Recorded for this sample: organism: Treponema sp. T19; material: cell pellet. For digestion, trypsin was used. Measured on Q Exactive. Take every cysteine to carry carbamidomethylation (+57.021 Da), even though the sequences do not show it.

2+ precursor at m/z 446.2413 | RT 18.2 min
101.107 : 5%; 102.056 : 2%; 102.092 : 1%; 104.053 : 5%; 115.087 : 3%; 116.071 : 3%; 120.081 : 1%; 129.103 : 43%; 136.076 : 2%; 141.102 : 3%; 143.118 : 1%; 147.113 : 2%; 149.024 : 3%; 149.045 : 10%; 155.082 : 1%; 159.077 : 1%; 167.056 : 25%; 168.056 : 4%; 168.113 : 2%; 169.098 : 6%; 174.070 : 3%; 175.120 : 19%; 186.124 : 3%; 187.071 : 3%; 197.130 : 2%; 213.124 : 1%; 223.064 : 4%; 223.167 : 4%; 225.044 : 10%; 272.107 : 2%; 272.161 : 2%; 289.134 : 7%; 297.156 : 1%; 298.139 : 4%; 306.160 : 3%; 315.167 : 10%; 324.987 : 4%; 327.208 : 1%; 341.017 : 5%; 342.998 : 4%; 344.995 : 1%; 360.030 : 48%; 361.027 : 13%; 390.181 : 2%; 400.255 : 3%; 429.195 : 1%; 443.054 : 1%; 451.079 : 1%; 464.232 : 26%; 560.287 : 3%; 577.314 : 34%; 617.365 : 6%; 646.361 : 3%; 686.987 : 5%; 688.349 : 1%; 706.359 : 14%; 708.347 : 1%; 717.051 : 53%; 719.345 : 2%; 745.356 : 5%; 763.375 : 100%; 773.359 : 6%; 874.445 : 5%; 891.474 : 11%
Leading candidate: KGEIGTMR
Assignment confidence: 99%
Modified residues: none
Chemical formula: C36H66N12O12S
Theoretical neutral mass: 890.4644 Da
Mass error: +4.1 ppm
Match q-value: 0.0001
Fragment assignments:
175.120  y1+
306.160  y2+
464.232  y4+
577.314  y5+
706.359  y6+
763.375  y7+
186.124  b2+
315.167  b3+
289.134  y2-NH3+
390.181  y3-NH3+
560.287  y5-NH3+
688.349  y6-H2O+
168.113  b2-H2O+
169.098  b2-NH3+
297.156  b3-H2O+
298.139  b3-NH3+
101.107  a1+
891.474  precursor+
159.077  int GT
187.071  int GE
272.161  int IGT
102.056  imm E
104.053  imm M